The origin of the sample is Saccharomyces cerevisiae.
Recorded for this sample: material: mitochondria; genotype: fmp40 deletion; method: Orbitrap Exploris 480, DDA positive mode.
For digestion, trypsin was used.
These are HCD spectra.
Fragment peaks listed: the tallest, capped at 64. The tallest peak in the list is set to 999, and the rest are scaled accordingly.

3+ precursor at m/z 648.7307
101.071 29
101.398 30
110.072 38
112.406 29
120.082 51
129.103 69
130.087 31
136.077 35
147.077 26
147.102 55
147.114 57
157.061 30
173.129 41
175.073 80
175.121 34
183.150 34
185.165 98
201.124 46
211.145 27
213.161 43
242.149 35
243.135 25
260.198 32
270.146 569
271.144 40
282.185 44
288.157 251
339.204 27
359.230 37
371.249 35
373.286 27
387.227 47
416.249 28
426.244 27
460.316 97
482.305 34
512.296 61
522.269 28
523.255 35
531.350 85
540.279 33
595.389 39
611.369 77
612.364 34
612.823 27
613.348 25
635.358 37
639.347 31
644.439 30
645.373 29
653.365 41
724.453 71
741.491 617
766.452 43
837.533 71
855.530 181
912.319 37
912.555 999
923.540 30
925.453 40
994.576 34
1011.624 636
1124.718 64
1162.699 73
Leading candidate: KDVVVQLPDILIVHLSR
How sure: strong
Modifications: none
Formula: C89H154N24O24
Intensity explained: 9%
Cleavages seen: 7 of 16
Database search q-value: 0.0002
Source protein: Ubiquitin carboxyl-terminal hydrolase 16 (UBP16, Q02863)
Protein positions: 333-349
Taxon: Saccharomyces cerevisiae
Observed mass: 1943.170 Da
Interpreted peaks: 101.071 imm Q | 110.072 imm H | 175.121 y1 | 512.296 y4 | 611.369 y5 | 724.453 y6 | 837.533 y7 | 994.576 b9 | 1162.699 y10